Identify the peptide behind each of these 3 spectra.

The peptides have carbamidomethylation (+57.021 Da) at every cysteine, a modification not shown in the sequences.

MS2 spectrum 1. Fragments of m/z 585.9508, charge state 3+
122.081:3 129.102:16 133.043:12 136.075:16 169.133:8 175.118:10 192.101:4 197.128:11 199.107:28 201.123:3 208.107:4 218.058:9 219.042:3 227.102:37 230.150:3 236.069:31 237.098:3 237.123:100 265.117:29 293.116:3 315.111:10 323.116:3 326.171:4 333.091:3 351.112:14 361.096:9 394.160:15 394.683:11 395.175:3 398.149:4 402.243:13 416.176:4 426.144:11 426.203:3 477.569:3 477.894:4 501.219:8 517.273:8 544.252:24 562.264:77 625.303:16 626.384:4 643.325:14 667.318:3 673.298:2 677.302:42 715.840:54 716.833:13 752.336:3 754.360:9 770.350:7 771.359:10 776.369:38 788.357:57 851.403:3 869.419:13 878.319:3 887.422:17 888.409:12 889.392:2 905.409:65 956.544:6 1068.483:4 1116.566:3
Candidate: VPEPGCTKVPEPGCTK
Assignment confidence: 90%
Molecular formula: C74H122N20O25S2; Matched intensity: 38%; Bonds covered: 7 of 15; Protein match: Small proline-rich protein 3 (SPRR3, Q9UBC9); Organism: Homo sapiens; Order not fixed by the main ion series: V1-P2, G5-C6, T7-K8, P10-E11, P12-K16
Fragment annotation:
129.102 → y1-H2O
133.043 → imm. C(cam)
169.133 → a2
197.128 → b2
230.150 → y2-H2O
315.111 → internal-PGC
326.171 → b3
394.683 → y7++
426.203 → b8-H2O++
544.252 → y5-H2O
562.264 → y5
643.325 → internal-PGCTKV
667.318 → y12++
673.298 → y6-H2O
715.840 → y13++
770.350 → y7-H2O
771.359 → y14-H2O++
788.357 → y7
851.403 → b8-H2O
869.419 → b8
887.422 → y8
1116.566 → y10
Probably co-isolated: TYEVCDVQR (2+), giving y1 175.118, b2 265.117, b3 394.160, y3 402.243, y4 517.273, y5 677.302, y6 776.369, y7 905.409

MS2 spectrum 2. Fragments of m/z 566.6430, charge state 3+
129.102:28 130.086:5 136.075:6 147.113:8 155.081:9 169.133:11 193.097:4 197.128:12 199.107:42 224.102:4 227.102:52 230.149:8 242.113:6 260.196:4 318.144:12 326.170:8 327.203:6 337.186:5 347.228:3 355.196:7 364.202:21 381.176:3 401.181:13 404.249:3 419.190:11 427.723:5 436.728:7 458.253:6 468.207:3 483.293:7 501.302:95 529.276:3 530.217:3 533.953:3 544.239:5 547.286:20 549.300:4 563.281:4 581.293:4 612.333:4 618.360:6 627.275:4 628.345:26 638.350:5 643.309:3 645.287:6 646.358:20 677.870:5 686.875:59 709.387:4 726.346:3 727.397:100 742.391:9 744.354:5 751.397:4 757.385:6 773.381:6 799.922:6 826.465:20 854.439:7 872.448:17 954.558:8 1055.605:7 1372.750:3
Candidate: VPEPGYTKVPEPGSIK
Assignment confidence: 99%
Molecular formula: C78H124N18O24; Matched intensity: 88%; Bonds covered: 13 of 15; Protein match: Small proline-rich protein 3 (SPRR3, Q9UBC9); Residues: 101-116; Organism: Homo sapiens; Order not fixed by the main ion series: G5-Y6, P10-E11
Fragment annotation:
129.102 → y1-H2O
130.086 → y1-NH3
136.075 → imm. Y
147.113 → y1
155.081 → internal-PG
169.133 → a2
197.128 → b2
199.107 → internal-PE-CO
224.102 → internal-PGS-H2O
227.102 → internal-PE
230.149 → internal-TK
242.113 → internal-PGS
260.196 → y2
318.144 → internal-PGY
326.170 → b3
347.228 → y3
355.196 → y7-H2O++
364.202 → y7++
381.176 → internal-PEPG
404.249 → y4
419.190 → internal-PGYT
427.723 → b8-H2O++
436.728 → b8++
458.253 → y13+++
468.207 → internal-PEPGS
483.293 → y5-H2O
501.302 → y5
544.239 → internal-PEPGY
547.286 → internal-PGYTK
581.293 → internal-PEPGSI
612.333 → y6-H2O
638.350 → y12++
643.309 → b6
645.287 → internal-PEPGYT
646.358 → internal-PGYTKV
677.870 → y13-H2O++
686.875 → y13++
709.387 → y7-H2O
726.346 → b7-H2O
727.397 → y7
742.391 → y14-H2O++
744.354 → b7
751.397 → y14++
799.922 → y15++
826.465 → y8
854.439 → b8-H2O
872.448 → b8
954.558 → y9
1055.605 → y10
1372.750 → y13

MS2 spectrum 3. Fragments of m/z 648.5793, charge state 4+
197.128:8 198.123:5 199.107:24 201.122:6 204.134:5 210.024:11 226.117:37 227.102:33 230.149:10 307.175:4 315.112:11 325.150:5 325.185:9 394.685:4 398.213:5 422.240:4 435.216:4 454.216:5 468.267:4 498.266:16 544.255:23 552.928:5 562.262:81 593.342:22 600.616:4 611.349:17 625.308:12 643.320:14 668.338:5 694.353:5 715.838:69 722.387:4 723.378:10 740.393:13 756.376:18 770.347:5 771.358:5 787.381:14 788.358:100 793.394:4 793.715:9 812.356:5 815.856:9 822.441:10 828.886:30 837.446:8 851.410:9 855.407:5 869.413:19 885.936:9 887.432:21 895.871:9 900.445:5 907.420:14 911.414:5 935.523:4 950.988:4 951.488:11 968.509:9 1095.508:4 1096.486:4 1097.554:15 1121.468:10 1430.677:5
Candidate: VPQPGNTKIPEPGCTKVPEPGCTK
Assignment confidence: 90%
Molecular formula: C111H183N31O36S2; Matched intensity: 70%; Bonds covered: 11 of 23; Protein match: Small proline-rich protein 3 (SPRR3, Q9UBC9); Residues: 45-68; Organism: Homo sapiens; Order not fixed by the main ion series: V1-P2, G5-T7, P10-E11, P12-K16, P20-K24
Fragment annotation:
197.128 → b2
198.123 → internal-PQ-CO
199.107 → internal-PE-CO
226.117 → internal-PQ
227.102 → internal-PE
230.149 → y2-H2O
307.175 → b3-H2O
315.112 → internal-PGC
325.185 → b3
394.685 → y7++
422.240 → b4
435.216 → y8-H2O++
468.267 → b9++
498.266 → internal-PGNTK
544.255 → y5-H2O
552.928 → y15+++
562.262 → y5
611.349 → internal-PGNTKI
643.320 → internal-PGCTKV
694.353 → b7
715.838 → y13++
756.376 → y21+++
770.347 → y7-H2O
771.358 → y14-H2O++
788.358 → y7
822.441 → b8
828.886 → y15++
869.413 → y8-H2O
887.432 → y8
935.523 → b9
950.988 → b18++
1430.677 → y13

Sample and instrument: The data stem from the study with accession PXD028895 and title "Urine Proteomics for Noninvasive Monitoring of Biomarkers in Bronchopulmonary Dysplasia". Derived from Homo sapiens. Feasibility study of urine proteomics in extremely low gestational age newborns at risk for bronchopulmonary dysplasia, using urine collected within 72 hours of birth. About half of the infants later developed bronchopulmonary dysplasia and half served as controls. Cleavage enzyme: trypsin. Mass spectrometer: Q Exactive. Fragmentation method: HCD.